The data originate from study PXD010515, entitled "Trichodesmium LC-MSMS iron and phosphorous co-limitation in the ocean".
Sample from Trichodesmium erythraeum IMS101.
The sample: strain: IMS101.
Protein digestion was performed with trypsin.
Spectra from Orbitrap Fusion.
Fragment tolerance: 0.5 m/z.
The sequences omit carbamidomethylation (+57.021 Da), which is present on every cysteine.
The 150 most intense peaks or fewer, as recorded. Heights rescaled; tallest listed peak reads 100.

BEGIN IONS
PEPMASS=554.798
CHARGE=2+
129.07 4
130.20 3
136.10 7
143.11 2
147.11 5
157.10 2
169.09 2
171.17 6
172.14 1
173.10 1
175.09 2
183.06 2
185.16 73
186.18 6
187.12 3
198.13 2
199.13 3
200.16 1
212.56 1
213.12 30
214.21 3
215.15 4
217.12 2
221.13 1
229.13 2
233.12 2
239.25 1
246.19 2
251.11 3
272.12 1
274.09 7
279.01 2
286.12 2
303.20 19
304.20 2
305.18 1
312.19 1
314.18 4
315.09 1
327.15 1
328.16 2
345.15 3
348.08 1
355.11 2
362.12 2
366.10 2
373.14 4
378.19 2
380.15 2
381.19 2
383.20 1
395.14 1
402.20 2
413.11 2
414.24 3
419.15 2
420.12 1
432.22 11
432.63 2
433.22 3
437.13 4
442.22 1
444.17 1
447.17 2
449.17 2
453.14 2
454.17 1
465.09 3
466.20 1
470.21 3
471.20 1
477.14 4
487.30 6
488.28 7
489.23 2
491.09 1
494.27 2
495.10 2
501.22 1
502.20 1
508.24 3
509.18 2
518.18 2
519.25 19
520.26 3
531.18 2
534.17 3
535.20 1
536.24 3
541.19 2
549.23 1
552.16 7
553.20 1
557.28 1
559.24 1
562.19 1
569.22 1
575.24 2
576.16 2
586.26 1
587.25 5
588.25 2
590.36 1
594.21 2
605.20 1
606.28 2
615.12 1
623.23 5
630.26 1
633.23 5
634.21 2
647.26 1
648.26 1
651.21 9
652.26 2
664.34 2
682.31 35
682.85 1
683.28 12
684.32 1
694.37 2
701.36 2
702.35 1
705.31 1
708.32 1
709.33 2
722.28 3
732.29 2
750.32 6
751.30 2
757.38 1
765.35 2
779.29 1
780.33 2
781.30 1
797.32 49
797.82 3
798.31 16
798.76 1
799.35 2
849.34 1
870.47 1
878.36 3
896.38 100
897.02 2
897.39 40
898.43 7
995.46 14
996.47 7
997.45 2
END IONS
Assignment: IVVDYSEGVK
Match confidence: very high
Modified residues: none
Measured neutral mass: 1107.581 Da
Order not shown by the fragments: none
Interpreted peaks: 129.07 y1-18, 136.10 imm(Y), 147.11 y1, 185.16 a2, 213.12 b2, 246.19 y2, 303.20 y3, 414.24 y4-18, 432.22 y4, 519.25 y5, 520.26 y5 iso1, 664.34 y6-18, 682.31 y6, 797.32 y7, 878.36 y8-18, 896.38 y8, 995.46 y9, 996.47 y9 iso1